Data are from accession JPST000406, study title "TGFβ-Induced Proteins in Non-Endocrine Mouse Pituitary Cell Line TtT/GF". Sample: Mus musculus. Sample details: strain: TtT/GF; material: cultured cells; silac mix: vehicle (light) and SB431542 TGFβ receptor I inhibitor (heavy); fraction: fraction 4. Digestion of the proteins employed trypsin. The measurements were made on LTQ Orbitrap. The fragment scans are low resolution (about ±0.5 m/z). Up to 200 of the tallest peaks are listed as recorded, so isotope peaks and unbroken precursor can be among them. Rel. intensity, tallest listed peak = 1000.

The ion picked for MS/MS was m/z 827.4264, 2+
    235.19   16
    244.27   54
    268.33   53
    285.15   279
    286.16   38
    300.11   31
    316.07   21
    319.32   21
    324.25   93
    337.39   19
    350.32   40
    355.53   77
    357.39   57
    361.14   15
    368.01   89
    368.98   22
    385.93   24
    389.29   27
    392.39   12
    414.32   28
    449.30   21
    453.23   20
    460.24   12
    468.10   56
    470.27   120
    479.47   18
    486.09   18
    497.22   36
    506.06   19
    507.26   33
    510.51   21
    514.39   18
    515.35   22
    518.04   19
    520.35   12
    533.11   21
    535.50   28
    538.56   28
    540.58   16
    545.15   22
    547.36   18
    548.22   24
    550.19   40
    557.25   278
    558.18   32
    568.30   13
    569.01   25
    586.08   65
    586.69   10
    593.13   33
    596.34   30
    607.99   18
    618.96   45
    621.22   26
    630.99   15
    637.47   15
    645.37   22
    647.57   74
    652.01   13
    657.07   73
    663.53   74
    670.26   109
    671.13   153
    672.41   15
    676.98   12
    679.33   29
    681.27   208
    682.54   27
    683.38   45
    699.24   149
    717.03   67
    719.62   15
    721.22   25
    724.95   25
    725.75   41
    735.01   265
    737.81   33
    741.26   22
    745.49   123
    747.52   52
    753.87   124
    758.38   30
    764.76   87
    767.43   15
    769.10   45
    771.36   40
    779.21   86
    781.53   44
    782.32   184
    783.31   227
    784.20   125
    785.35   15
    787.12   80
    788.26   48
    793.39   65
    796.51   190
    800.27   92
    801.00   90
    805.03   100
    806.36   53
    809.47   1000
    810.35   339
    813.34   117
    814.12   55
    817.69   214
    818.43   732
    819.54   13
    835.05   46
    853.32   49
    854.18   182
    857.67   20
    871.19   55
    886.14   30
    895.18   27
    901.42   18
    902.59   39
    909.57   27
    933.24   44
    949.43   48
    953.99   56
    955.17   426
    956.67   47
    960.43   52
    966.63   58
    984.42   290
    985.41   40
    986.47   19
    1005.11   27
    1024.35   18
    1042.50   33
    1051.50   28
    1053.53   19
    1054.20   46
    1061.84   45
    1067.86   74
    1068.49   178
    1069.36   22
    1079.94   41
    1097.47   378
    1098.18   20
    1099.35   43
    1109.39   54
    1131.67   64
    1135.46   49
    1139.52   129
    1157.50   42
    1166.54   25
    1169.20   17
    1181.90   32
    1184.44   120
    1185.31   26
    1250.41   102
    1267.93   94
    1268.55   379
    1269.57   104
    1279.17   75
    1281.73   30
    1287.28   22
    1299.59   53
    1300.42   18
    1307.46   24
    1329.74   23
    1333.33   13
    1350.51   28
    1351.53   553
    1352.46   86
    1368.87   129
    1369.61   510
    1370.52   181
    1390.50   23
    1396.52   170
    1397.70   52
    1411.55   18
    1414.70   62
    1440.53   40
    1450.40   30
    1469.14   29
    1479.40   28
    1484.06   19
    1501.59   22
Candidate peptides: {"FHTEALTALLSDDSK(+6)": 0.99}
Chemical formula: C66[13C]6H114N18O26
Theoretical neutral mass: 1652.8353 Da
Bond coverage: 14 of 14
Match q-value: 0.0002
Protein: Eukaryotic peptide chain release factor subunit 1 (Etf1, Q8BWY3)
Position in protein: 131-145
Observed mass: 1652.838 Da
Labelled peaks: 285.15 -> b2+ | 368.01 -> b3-H2O+ | 368.98 -> b3-H2O+ 13C | 557.25 -> y5+ | 586.08 -> b5+ | 670.26 -> y6+ | 681.27 -> b6-H2O+ | 699.24 -> b6+ | 753.87 -> y14++ | 782.32 -> b7-H2O+ | 783.31 -> y7+ | 784.20 -> y7+ 13C | 800.27 -> b7+ | 818.43 -> p-H2O++ | 853.32 -> b8-H2O+ | 984.42 -> b9+ | 985.41 -> b9+ 13C | 1051.50 -> y10-NH3+ | 1068.49 -> y10+ | 1069.36 -> y10+ 13C | 1097.47 -> b10+ | 1139.52 -> y11+ | 1166.54 -> b11-H2O+ | 1184.44 -> b11+ | 1185.31 -> b11+ 13C | 1268.55 -> y12+ | 1269.57 -> y12+ 13C | 1299.59 -> b12+ | 1300.42 -> b12+ 13C | 1369.61 -> y13+ | 1370.52 -> y13+ 13C | 1396.52 -> b13-H2O+ | 1397.70 -> b13-H2O+ 13C | 1414.70 -> b13+ | 1501.59 -> b14+